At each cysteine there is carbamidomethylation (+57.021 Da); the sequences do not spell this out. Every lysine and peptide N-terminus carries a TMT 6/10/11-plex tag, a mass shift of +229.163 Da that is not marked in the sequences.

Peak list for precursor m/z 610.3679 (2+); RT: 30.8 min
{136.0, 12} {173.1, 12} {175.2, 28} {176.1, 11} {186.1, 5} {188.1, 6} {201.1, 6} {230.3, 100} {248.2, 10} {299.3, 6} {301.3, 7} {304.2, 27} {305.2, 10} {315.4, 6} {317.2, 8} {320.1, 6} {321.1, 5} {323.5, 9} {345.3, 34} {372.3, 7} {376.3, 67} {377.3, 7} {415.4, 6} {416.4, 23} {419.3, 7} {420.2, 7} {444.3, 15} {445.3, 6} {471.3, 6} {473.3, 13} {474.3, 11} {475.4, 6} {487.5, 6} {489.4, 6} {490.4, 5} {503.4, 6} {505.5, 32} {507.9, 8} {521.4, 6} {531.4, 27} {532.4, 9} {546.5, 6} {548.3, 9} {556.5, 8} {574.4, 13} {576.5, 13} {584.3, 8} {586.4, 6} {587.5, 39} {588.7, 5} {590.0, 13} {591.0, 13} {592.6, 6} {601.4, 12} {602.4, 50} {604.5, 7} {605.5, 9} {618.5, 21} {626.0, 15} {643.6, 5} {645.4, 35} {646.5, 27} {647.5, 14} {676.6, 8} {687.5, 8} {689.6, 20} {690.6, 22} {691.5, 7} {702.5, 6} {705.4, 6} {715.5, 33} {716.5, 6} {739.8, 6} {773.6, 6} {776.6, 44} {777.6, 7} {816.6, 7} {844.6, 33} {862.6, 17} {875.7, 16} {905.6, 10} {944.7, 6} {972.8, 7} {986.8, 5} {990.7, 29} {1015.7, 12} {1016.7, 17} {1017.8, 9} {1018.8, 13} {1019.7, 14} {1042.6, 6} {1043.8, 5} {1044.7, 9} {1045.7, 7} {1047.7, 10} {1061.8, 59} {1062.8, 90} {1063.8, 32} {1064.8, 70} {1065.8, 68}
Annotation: 376.3 y1+ +K, 505.5 y2+ +E, 618.5 y3+ +I, 689.6 y4+ +A, 776.6 y5+ +S, 875.7 y6+ +V, 345.3 b1+ +D, 444.3 b2+ +V, 531.4 b3+ +S, 602.4 b4+ +A, 715.5 b5+ +I, 844.6 b6+ +E, 584.3 b4-H2O+, 317.2 a1+, 416.4 a2+, 503.4 a3+, 574.4 a4+, 687.5 a5+, 377.3 y1+ 13C, 445.3 b2+ 13C, 532.4 b3+ 13C, 716.5 b5+ 13C, 777.6 y5+ 13C
Candidates:
* DVSAIEK (confidence 99%)
Modified residues: only the fixed ones | Molecular formula: C48[13C]8H96N10[15N]2O17 | Theoretical neutral mass: 1218.7225 Da | Share of listed intensity explained: 30% | Backbone bonds with an ion: 6 of 6 | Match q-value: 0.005 | Source protein: Hexokinase-1 (HK1, P19367) | Position in protein: 338-344 | Neutral mass: 1218.721 Da | Cleavage: one end was not made by the enzyme | Order taken from the database: none

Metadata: organism=Homo sapiens. Digestion protease: trypsin. Which instrument and fragmentation? Orbitrap Fusion and HCD. MS2 resolution: low (0.5 m/z tolerance).